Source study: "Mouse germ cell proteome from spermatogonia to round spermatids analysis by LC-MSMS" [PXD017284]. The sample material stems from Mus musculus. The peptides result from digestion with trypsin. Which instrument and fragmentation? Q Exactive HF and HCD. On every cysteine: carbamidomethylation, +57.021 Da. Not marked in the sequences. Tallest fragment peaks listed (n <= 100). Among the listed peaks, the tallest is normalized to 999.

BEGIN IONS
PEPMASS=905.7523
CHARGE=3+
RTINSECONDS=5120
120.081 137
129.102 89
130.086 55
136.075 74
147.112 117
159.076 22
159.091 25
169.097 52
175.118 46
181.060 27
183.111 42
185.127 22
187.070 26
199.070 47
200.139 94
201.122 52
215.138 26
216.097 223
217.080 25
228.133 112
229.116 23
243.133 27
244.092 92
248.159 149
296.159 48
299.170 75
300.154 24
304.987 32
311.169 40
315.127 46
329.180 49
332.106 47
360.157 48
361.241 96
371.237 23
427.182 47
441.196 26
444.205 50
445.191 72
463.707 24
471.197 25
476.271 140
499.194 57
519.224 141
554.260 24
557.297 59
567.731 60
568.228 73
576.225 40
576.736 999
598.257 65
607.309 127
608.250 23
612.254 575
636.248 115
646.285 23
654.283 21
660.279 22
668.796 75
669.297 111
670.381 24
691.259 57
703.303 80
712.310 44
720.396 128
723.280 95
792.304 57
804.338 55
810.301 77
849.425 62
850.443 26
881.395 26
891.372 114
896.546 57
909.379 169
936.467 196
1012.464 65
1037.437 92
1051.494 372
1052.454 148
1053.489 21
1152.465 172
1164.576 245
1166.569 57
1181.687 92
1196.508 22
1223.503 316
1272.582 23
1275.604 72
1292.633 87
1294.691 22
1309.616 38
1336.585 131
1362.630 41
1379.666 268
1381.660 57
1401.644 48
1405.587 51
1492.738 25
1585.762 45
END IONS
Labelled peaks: {"147.112": "y1", "248.159": "y2", "361.241": "y3", "476.271": "y4", "607.309": "y5", "720.396": "y6", "936.467": "y8", "1051.494": "y9", "1164.576": "y10", "1292.633": "y11", "1379.666": "y12", "1492.738": "y13", "499.194": "b4", "636.248": "b5", "723.280": "b6", "909.379": "b8", "1037.437": "b9", "519.224": "b9^2", "1152.465": "b10", "576.736": "b10^2", "1223.503": "b11", "612.254": "b11^2", "1336.585": "b12", "668.796": "b12^2", "712.310": "b13^2", "129.102": "y1-H2O", "130.086": "y1-NH3", "1275.604": "y11-NH3", "1362.630": "y12-NH3", "792.304": "b7-H2O", "891.372": "b8-H2O", "567.731": "b10-H2O^2", "568.228": "b10-NH3^2", "660.279": "b12-NH3^2", "703.303": "b13-H2O^2", "881.395": "b16-H2O^2", "471.197": "a4", "608.250": "a5", "159.076": "int. DA-CO", "183.111": "int. IS-H2O", "185.127": "int. AI", "187.070": "int. DA", "199.070": "int. SE-H2O", "200.139": "int. VQ-CO", "201.122": "int. IS", "215.138": "int. IT", "216.097": "int. SQ", "217.080": "int. SE", "228.133": "int. VQ", "229.116": "int. LD", "243.133": "int. EL", "244.092": "int. QD", "300.154": "int. DAI", "311.169": "int. ISQ-H2O", "315.127": "int. QDA", "329.180": "int. ISQ", "332.106": "int. DSE", "360.157": "int. LMD", "444.205": "int. SQLD", "445.191": "int. LDSE", "136.075": "immonium Y", "669.297": "b12^2+i"}
Candidate: [-17.0265]-QYSHHSSVQDAISQLDSELMDITK - 98%
Calculated monoisotopic mass: 2714.2494 Da
Error: -5.3 ppm
Cleavages seen: 18 of 23
Organism: Mus musculus
Probable second peptide in the scan: SDFPAIEGVLLLGEPVR (2+, m/z 906.49): y1 175.118, y3 371.237, y5 557.297, y6 670.381, y8 896.546, y11 1181.687